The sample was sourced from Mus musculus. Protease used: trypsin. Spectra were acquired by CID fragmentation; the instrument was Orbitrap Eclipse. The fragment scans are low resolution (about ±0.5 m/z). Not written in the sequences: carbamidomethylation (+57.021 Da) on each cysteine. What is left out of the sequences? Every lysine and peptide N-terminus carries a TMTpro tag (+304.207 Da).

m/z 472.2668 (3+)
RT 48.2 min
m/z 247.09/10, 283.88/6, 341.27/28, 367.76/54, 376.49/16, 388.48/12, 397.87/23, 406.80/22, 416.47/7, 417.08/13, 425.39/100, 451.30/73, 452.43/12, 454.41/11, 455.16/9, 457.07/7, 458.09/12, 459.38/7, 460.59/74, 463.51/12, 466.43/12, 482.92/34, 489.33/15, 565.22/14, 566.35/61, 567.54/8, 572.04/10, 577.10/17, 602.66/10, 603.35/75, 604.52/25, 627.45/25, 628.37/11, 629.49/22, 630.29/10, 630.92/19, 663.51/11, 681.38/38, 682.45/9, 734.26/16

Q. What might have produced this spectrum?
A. ALNMDDK, 0.99

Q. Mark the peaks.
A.
| m/z | ion |
|---|---|
| 283.88 | y2 2+ |
| 341.27 | y3 2+ |
| 367.76 | b4 2+ |
| 406.80 | y4 2+ |
| 416.47 | b5-H2O 2+ |
| 425.39 | b5 2+ |
| 451.30 | y1 |
| 452.43 | y1 isotope |
| 466.43 | precursor-H2O 3+ |
| 482.92 | b6 2+ |
| 489.33 | b2 |
| 566.35 | y2 |
| 567.54 | y2 isotope |
| 603.35 | b3 |
| 604.52 | b3 isotope |
| 681.38 | y3 |
| 682.45 | y3 isotope |

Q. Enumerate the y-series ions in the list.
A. y1, y2, y3 and y4.